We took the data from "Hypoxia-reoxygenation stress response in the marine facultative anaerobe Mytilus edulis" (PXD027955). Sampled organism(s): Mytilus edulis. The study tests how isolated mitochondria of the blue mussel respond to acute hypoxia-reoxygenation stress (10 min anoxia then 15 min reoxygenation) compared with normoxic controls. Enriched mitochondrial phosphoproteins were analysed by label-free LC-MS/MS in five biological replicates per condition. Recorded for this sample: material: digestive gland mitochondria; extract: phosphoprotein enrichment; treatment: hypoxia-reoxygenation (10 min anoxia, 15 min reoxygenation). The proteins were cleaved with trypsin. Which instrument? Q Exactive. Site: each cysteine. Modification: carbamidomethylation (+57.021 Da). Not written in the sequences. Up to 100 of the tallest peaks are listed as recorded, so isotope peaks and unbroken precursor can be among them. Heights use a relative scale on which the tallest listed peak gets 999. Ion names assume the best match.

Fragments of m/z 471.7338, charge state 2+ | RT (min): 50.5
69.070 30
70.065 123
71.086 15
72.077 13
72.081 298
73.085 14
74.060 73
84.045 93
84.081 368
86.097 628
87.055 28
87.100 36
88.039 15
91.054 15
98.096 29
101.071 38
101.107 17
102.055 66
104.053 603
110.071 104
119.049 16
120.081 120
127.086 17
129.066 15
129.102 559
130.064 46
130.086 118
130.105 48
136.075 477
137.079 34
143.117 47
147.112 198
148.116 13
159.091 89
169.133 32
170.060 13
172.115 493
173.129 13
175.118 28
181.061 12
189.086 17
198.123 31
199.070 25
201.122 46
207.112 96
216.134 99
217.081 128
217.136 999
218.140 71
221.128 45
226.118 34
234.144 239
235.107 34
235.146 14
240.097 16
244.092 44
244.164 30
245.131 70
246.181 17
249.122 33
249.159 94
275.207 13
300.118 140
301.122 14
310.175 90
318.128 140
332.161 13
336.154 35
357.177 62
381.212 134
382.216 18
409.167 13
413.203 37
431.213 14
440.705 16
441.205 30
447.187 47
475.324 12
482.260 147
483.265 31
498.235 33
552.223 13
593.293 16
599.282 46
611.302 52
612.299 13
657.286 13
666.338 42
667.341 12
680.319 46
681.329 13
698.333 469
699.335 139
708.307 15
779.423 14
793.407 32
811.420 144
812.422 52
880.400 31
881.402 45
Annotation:
| m/z | ion |
|---|---|
| 147.112 | y_1 |
| 234.144 | y_2 |
| 381.212 | y_3 |
| 482.260 | y_4 |
| 611.302 | y_5 |
| 698.333 | y_6 |
| 811.420 | y_7 |
| 245.131 | b_2 |
| 332.161 | b_3 |
| 129.102 | y_1-H2O |
| 130.086 | y_1-NH3 |
| 216.134 | y_2-H2O |
| 593.293 | y_5-H2O |
| 680.319 | y_6-H2O |
| 793.407 | y_7-H2O |
| 217.136 | a_2 |
| 173.129 | LS-CO internal |
| 189.086 | SE-CO internal |
| 199.070 | SE-H2O internal |
| 201.122 | LS internal |
| 207.112 | FS-CO internal |
| 217.081 | SE internal |
| 221.128 | TF-CO internal |
| 235.107 | FS internal |
| 249.122 | TF internal |
| 300.118 | SET-H2O internal |
| 318.128 | SET internal |
| 336.154 | TFS internal |
| 431.213 | LSET internal |
| 74.060 | T immonium |
| 84.045 | E-H2O immonium |
| 84.081 | K-NH3 immonium |
| 86.097 | L/I immonium |
| 101.107 | K immonium |
| 102.055 | E immonium |
| 104.053 | M immonium |
| 120.081 | F immonium |
| 87.100 | L/I immonium isotope |
| 130.105 | y_1-H2O isotope |
| 148.116 | y_1 isotope |
| 218.140 | a_2 isotope |
| 235.146 | y_2 isotope |
| 301.122 | SET-H2O internal isotope |
| 382.216 | y_3 isotope |
| 483.265 | y_4 isotope |
| 681.329 | y_6-H2O isotope |
| 699.335 | y_6 isotope |
| 812.422 | y_7 isotope |
First choice: MLSETFSK, probability 0.99
PTMs: none; Mass error: +0.2 ppm; Explained intensity: 69%; Bond coverage: 7 of 7; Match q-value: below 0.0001; Precursor neutral mass: 941.453 Da